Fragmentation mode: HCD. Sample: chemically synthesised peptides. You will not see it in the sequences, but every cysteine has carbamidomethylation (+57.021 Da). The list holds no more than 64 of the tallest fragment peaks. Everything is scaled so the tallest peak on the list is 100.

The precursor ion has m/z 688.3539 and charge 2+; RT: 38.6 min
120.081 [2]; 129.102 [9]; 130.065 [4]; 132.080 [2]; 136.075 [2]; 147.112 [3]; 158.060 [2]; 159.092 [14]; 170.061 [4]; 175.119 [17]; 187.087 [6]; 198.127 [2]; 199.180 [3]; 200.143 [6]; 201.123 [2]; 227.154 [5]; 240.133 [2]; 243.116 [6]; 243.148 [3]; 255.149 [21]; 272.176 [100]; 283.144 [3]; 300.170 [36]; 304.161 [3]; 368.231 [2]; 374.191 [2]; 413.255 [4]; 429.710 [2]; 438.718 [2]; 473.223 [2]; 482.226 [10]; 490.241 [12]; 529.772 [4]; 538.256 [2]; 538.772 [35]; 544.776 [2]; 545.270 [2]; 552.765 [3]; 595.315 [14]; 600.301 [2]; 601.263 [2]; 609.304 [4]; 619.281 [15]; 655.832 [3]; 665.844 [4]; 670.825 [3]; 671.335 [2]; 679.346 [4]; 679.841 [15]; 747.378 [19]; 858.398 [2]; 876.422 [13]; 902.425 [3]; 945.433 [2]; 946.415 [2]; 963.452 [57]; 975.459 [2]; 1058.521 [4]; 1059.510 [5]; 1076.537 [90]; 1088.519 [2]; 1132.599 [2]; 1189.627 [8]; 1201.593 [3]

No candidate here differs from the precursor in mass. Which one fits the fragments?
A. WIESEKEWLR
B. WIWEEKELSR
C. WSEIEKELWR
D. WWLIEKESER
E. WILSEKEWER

Which one? E, WILSEKEWER. The counts of b and y ions that match are 9 for A, 7 for B, 5 for C, 5 for D and 17 for E.

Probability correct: 0.99
Explained peaks: 272.176 a2, 1076.537 y8, 963.452 y7, 300.170 b2, 538.772 y8++, 747.378 y5, 175.119 y1, 679.841 p-NH3++, 619.281 y4, 595.315 y9++, 159.092 imm W, 876.422 y6, 490.241 y3, 482.226 y7++, 1189.627 y9, 1059.510 y8-NH3, 529.772 y8-H2O++, 1058.521 y8-H2O, 679.346 p-H2O++, 413.255 b3, 304.161 y2, 1201.593 b9, 201.123 int(LS), 374.191 y5++, 429.710 y6-H2O++, 438.718 y6++